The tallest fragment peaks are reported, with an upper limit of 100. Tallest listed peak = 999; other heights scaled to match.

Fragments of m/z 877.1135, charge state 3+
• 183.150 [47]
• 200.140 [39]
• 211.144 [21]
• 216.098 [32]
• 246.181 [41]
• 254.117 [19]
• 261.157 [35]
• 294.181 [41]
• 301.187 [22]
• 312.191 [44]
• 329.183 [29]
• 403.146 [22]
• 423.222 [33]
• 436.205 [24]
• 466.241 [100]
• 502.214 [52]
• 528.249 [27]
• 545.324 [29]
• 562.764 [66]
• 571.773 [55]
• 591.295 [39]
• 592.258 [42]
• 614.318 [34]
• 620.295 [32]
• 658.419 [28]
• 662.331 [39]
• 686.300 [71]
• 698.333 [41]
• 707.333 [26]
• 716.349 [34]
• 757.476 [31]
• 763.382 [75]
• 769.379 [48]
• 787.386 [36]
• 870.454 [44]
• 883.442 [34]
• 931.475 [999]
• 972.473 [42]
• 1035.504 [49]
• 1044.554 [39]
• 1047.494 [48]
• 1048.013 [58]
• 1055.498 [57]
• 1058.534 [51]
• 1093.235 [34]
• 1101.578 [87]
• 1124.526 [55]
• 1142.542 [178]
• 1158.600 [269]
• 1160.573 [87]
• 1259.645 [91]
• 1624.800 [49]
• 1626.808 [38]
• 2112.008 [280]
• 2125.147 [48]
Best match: TN[Deamidated]GEVTLAGGATSPLTGGLPATATEDVK
Conf.: leaning, 70%
Also possible: something else (doubtful, 30%)
Observed mass: 2628.319 Da
Fragment assignments: 246.18 is y(2); 591.30 is y(5); 662.33 is y(6); 763.38 is y(7); 931.48 is y(9); 466.24 is y(9)++; 1044.55 is y(10); 1101.58 is y(11); 1158.60 is y(12); 1259.65 is y(13); 403.15 is b(4); 502.21 is b(5); 716.35 is b(7); 787.39 is b(8); 972.47 is b(11); 698.33 is b(7)-H2O; 769.38 is b(8)-H2O; 1055.50 is b(12)-H2O; 1142.54 is b(13)-H2O; 183.15 is int PL-CO; 211.14 is int PL; 216.10 is int TGG; 294.18 is int PLT-H2O; 312.19 is int PLT; 329.18 is int LTGG

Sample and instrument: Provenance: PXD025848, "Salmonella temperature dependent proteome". Species: Salmonella enterica subsp. enterica serovar Typhimurium str. 14028S. Recorded for this sample: strain: 14028s (NCTC 12023); genotype: wild type; material: whole cell lysate; treatment: growth temperature 20 °C; medium: LB medium. The protein sample was treated with trypsin for digestion. Spectra from Q Exactive.